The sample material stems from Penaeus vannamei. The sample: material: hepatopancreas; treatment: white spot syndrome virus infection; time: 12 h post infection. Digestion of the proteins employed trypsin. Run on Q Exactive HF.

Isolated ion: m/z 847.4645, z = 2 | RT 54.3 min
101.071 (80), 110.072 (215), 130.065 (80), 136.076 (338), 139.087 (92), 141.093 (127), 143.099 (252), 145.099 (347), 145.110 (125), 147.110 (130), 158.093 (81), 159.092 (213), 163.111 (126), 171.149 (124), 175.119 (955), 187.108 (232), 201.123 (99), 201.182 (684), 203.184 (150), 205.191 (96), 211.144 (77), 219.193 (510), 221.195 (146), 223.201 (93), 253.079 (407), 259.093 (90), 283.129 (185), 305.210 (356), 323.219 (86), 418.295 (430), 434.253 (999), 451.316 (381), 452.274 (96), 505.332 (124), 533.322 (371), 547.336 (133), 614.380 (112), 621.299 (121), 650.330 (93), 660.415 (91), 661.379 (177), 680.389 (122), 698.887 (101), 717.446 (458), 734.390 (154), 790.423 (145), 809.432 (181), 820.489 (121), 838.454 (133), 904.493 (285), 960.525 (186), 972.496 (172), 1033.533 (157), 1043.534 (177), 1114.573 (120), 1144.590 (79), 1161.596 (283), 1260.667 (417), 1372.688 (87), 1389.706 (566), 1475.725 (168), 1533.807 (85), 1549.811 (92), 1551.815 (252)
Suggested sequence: [iTRAQ8plex]-EVQEGILSMLDR (prob. 90%)
PTMs: an iTRAQ 8-plex tag on the N-terminus; Formula: C65[13C]7H124N19[15N]O24S; Monoisotopic mass: 1692.9023 Da; Bond coverage: 7 of 11; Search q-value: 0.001; Precursor neutral mass: 1692.914 Da; Order not shown by the fragments: G5-I6, S8-D11
Marked peaks: immonium Q = 101.07, y(1)-NH3 = 158.09, y(1) = 175.12, whole tag = 305.21, b(1) = 434.25, a(2) = 505.33, b(2) = 533.32, y(5) = 621.30, b(3) = 661.38, y(6) = 734.39, b(4) = 790.42, prec-H2O++ = 838.45, y(8) = 904.49, b(6) = 960.53, y(9) = 1033.53, y(10) = 1161.60, y(11) = 1260.67